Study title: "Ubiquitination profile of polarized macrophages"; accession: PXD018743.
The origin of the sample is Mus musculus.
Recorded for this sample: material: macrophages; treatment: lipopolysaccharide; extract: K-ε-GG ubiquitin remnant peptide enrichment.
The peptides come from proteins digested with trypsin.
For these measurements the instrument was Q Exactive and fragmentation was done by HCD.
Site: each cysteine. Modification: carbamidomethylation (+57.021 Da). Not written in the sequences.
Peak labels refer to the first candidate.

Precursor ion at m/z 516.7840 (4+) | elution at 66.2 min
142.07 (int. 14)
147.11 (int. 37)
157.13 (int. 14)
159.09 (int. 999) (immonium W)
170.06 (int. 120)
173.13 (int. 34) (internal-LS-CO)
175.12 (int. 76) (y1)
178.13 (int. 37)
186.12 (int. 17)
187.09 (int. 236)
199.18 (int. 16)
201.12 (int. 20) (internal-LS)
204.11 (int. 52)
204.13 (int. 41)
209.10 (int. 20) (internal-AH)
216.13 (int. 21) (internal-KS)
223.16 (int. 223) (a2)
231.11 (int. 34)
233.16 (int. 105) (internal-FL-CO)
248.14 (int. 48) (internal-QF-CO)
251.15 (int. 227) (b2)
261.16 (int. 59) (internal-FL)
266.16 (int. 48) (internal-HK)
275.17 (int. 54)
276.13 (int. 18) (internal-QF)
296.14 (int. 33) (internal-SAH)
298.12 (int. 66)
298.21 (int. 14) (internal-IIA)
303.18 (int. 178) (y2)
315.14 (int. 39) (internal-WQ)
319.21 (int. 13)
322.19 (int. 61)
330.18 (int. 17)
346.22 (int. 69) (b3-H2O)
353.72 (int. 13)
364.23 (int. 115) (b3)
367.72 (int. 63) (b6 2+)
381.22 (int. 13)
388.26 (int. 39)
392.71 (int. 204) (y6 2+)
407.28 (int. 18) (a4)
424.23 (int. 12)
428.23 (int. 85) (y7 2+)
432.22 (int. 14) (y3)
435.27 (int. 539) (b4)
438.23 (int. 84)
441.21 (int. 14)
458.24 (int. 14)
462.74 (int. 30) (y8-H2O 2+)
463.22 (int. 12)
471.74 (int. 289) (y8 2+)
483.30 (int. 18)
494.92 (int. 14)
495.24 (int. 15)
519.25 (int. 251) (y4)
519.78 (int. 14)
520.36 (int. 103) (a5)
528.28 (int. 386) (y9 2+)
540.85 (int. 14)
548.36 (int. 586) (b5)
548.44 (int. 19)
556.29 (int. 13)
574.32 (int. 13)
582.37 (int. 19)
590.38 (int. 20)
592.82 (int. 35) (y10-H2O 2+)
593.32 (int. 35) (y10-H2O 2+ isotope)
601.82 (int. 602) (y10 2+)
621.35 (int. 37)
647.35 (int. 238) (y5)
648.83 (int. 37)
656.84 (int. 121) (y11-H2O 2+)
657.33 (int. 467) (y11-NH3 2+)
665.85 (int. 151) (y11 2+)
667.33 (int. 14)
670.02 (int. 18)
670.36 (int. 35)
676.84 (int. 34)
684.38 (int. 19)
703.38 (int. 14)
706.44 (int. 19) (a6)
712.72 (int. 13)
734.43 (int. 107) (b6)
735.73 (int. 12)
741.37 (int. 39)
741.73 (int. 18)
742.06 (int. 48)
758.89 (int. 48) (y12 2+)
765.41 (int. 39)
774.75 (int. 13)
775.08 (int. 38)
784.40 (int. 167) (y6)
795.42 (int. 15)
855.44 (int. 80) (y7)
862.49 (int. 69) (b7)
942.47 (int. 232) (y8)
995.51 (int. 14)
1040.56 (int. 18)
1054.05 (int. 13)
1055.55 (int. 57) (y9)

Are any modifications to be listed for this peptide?
No reportable modification.

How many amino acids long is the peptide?
It has 17 residues.

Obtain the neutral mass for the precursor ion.
First m/z − 1.00728, then × 4: 2063.107 Da.

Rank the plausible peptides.
HIIALWQFLSAHKSEQR [confident, 99%]

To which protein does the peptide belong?
E3 ubiquitin-protein ligase RNF213 (Rnf213, E9Q555), residues 5017 to 5033; the same sequence is also encoded elsewhere (other genes: 1).